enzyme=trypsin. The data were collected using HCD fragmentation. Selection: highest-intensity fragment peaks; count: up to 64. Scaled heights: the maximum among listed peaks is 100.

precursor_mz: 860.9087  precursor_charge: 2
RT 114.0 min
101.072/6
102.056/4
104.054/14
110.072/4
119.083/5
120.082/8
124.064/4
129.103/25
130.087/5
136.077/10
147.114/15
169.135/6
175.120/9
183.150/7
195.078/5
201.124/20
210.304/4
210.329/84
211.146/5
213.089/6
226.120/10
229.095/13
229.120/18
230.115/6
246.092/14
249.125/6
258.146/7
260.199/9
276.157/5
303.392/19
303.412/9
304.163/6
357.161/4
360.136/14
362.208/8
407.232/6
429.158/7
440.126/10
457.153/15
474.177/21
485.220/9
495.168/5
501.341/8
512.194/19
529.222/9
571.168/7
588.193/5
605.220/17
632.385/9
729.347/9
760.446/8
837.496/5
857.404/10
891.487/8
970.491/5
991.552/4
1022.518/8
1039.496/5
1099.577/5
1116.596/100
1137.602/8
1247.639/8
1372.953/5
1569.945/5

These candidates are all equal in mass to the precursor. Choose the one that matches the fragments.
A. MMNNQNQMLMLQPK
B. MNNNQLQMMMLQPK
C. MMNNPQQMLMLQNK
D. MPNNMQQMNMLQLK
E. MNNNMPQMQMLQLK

Answer: E
Series b and y, matched ions: 1 for A, 5 for B, 1 for C, 4 for D and 12 for E.

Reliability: 99%
Assignments:
  147.114 y1
  260.199 y2
  501.341 y4
  632.385 y5
  760.446 y6
  891.487 y7
  1116.596 y9
  1247.639 y10
  246.092 b2
  360.136 b3
  474.177 b4
  605.220 b5
  129.103 y1-H2O
  130.087 y1-NH3
  1099.577 y9-NH3
  457.153 b4-NH3
  588.193 b5-NH3
  357.161 int MPQ
  485.220 int PQMQ
  729.347 int PQMQML
  101.072 imm Q
  104.054 imm M